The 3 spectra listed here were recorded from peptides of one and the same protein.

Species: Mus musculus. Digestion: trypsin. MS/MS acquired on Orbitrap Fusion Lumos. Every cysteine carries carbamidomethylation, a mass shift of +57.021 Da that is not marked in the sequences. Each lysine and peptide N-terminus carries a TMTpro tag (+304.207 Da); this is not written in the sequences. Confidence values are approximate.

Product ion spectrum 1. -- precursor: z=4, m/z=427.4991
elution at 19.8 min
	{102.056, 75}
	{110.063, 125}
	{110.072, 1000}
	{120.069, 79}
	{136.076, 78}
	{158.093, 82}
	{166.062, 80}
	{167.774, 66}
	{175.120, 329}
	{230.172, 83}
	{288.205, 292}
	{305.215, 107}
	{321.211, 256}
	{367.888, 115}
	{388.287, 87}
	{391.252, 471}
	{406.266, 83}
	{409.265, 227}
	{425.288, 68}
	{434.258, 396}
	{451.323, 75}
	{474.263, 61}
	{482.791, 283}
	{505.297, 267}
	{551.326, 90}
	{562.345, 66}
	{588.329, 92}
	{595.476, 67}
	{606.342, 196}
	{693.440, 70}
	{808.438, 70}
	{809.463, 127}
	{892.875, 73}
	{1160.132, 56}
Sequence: EATHDKEIR
Conf.: 0.99
Peak labels: 102.056 imm. E | 110.072 imm. H | 158.093 y(1)-NH3 | 175.120 y(1) | 288.205 y(2) | 305.215 cleaved tag | 367.888 y(6)^3 | 406.266 a(1) | 425.288 y(4)^2 | 434.258 b(1) | 482.791 y(5)^2 | 505.297 b(2) | 551.326 y(6)^2 | 588.329 b(3)-H2O | 606.342 b(3)

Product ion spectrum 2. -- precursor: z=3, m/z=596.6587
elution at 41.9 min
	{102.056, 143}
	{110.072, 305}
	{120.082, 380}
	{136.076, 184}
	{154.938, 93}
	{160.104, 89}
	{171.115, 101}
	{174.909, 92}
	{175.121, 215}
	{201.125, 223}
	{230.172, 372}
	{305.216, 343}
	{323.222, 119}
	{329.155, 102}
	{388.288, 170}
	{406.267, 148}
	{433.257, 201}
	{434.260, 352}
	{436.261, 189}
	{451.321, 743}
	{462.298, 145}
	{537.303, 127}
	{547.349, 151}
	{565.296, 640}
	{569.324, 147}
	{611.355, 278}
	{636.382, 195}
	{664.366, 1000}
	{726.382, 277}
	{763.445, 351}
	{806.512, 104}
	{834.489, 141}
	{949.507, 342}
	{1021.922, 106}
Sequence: MEVVADIDCK
Conf.: 0.99
Peak labels: 102.056 imm. E | 171.115 internal VA | 305.216 cleaved tag | 436.261 b(1) | 451.321 y(1) | 537.303 a(2) | 565.296 b(2) | 611.355 y(2) | 636.382 a(3) | 664.366 b(3) | 726.382 y(3) | 763.445 b(4) | 834.489 b(5) | 949.507 b(6)

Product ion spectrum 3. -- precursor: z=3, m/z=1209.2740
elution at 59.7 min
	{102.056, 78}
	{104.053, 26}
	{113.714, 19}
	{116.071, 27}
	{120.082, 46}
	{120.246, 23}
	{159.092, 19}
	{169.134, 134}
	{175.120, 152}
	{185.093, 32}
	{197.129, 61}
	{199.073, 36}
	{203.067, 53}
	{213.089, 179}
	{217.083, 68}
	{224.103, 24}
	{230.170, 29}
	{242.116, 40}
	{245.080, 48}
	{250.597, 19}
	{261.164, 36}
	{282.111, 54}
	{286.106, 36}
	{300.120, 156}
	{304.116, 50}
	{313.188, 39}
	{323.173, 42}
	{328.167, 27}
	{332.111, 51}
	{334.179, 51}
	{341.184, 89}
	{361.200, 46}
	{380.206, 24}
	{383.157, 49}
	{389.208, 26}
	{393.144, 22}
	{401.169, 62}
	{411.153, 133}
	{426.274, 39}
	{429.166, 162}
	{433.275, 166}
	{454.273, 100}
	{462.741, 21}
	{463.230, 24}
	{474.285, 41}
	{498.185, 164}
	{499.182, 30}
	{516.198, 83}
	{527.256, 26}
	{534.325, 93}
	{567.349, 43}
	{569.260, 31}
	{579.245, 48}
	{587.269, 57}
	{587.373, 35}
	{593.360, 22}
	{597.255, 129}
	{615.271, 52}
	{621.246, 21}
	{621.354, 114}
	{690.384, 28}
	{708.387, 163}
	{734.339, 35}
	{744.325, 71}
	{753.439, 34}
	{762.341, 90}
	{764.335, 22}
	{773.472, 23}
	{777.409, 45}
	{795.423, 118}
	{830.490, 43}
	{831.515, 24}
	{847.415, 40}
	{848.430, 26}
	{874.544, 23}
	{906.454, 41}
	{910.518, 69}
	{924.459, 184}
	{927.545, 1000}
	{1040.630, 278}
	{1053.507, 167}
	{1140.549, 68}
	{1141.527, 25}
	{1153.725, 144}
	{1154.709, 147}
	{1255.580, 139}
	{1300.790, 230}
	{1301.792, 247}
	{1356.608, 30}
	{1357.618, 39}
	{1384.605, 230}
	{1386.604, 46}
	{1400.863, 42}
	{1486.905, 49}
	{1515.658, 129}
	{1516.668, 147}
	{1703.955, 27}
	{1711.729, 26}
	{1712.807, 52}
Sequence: QTSSSEESDEMPVPDSESVFIIPGSVLLWR
Conf.: 0.99
Peak labels: 102.056 imm. E | 104.053 imm. M | 120.082 imm. F | 159.092 imm. W | 169.134 internal PV-CO | 175.120 y(1) | 185.093 internal PD-CO | 197.129 internal PV | 199.073 internal SE-H2O | 203.067 internal SD | 213.089 internal PD | 217.083 internal SE | 224.103 internal PGS-H2O | 242.116 internal PGS | 245.080 internal DE | 282.111 internal PDS-H2O | 286.106 internal SSE-H2O | 300.120 internal PDS | 304.116 internal SSE | 332.111 internal ESD | 334.179 internal SVF | 341.184 internal PGSV | 361.200 y(2) | 429.166 internal PDSE | 433.275 b(1) | 474.285 y(3) | 516.198 internal PDSES | 534.325 b(2) | 567.349 internal PGSVLL | 587.373 y(4) | 593.360 a(3) | 621.354 b(3) | 690.384 b(4)-H2O | 708.387 b(4) | 773.472 y(6) | 777.409 b(5)-H2O | 795.423 b(5) | 830.490 y(7) | 906.454 b(6)-H2O | 910.518 y(8)-NH3 | 924.459 b(6) | 927.545 y(8) | 1040.630 y(9) | 1053.507 b(7) | 1140.549 b(8) | 1153.725 y(10) | 1255.580 b(9) | 1300.790 y(11) | 1301.792 y(11) isotope | 1356.608 a(10) | 1357.618 a(10) isotope | 1384.605 b(10) | 1486.905 y(13) | 1515.658 b(11) | 1516.668 b(11) isotope

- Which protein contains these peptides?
  Oxysterol-binding protein-related protein 1 (Osbpl1a, Q91XL9).

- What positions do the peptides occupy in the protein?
  MEVVADIDCK (31-40), EATHDKEIR (119-127), QTSSSEESDEMPVPDSESVFIIPGSVLLWR (806-835).

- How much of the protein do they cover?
  49/950 residues (5%).